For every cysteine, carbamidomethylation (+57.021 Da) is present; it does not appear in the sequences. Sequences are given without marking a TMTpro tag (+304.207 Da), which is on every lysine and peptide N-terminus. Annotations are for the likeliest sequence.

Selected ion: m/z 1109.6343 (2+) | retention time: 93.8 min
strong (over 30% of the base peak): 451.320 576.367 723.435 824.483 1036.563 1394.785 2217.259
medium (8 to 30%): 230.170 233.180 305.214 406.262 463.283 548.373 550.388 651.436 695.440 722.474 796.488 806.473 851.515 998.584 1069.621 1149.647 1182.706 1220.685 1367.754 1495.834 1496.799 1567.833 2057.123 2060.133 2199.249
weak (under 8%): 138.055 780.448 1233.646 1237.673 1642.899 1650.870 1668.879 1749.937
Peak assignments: y1 +K 451.320 | y2 +V 550.388 | y3 +T 651.436 | y4 +A 722.474 | y5 +E 851.515 | y6 +F 998.584 | y7 +A 1069.621 | y8 +L 1182.706 | y10 +PD 1394.785 | y11 +T 1495.834 | y12 +F 1642.899 | b1 +T 406.262 | b2 +G 463.283 | b3 +L 576.367 | b4 +F 723.435 | b5 +T 824.483 | b7 +PD 1036.563 | b8 +L 1149.647 | b9 +A 1220.685 | b10 +F 1367.754 | b11 +E 1496.799 | b12 +A 1567.833 | b13 +T 1668.879 | b5-H2O 806.473 | b13-H2O 1650.870 | b14-H2O 1749.937 | a3 548.373 | a4 695.440 | a5 796.488 | intact tag 305.214
Proposed sequence: TGLFTPDLAFEATVK
Estimated confidence: confident
Calculated mass: 2217.2542 Da | Matched intensity: 74% | Bond coverage: 13 of 14 | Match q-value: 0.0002 | Measured neutral mass: 2217.254 Da

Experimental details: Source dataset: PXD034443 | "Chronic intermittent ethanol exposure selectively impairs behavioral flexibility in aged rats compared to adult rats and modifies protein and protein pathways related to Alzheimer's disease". The specimen is from Rattus norvegicus. Sample details: material: hippocampus; time: aged (70 weeks old at start); tmt mix: ethanol gavage and water gavage rats; fraction: 11. Digestion enzyme: trypsin. Instrument | Q Exactive HF.